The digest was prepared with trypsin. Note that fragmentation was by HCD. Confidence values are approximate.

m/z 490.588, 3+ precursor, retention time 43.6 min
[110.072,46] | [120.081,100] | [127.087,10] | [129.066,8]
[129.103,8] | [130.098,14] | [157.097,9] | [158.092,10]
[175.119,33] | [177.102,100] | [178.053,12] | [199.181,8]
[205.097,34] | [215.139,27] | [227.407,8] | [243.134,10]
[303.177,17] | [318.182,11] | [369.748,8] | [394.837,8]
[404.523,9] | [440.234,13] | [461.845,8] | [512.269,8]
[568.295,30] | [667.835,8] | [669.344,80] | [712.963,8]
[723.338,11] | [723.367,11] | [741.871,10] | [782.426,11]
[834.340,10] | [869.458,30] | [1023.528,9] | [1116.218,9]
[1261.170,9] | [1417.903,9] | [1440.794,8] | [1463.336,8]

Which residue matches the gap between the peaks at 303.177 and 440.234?
That is a gap of 137.057, so it matches histidine (H) (residue mass 137.059).

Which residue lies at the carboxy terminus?
It is arginine (R).

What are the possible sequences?
GFIEGPSLTQHQR
Probability: 99%

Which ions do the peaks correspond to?
ion	m/z
H immonium	110.072
F immonium	120.081
y1-NH3	158.092
y1	175.119
a2	177.102
b2	205.097
int(LT)	215.139
int(IE)	243.134
y2	303.177
b3	318.182
y3	440.234
y9++	512.269
y4	568.295
y5	669.344
y6	782.426
y7	869.458
y9	1023.528

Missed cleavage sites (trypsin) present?
None present.

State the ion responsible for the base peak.
The peak at m/z 177.102 is the ion a2, which here means the first 2 residues (GF), charge 1+, minus CO.